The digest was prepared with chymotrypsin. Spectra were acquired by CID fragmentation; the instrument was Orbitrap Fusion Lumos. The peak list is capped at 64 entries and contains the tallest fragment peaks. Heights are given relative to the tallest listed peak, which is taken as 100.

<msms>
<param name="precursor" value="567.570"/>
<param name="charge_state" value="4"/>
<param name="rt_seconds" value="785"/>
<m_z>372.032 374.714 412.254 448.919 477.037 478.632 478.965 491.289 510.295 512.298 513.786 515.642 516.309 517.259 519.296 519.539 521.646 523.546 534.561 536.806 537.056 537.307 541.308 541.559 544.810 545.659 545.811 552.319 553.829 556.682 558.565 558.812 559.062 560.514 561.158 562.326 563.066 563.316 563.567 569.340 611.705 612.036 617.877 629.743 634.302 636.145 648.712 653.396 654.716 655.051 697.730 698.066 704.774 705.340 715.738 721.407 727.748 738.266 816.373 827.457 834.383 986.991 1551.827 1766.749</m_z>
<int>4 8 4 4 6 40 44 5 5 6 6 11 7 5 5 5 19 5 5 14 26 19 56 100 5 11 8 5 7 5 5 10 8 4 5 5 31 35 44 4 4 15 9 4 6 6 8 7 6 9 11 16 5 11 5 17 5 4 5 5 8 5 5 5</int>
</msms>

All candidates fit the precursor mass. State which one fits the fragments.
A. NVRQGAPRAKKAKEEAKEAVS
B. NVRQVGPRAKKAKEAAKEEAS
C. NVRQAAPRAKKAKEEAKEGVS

B, which is NVRQVGPRAKKAKEAAKEEAS. Matched fragment ions of the b and y series: 2 for A, 14 for B and 1 for C.

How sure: very high, 99%
Peak identities: {"b11+++": 412.25, "b13+++": 478.63, "b13+++ iso1": 478.97, "y10++": 517.26, "b14+++": 521.65, "b10++": 553.83, "precursor-H2O++++": 563.07, "precursor-NH3++++": 563.32, "precursor-NH3++++ iso1": 563.57, "b17+++": 611.71, "b11++": 617.88, "y6": 634.30, "b12++": 653.40, "b18+++": 654.72, "b18+++ iso1": 655.05, "b19+++": 697.73, "b19+++ iso1": 698.07, "y7": 705.34, "b20+++": 721.41, "y8-H2O": 816.37, "y8": 834.38}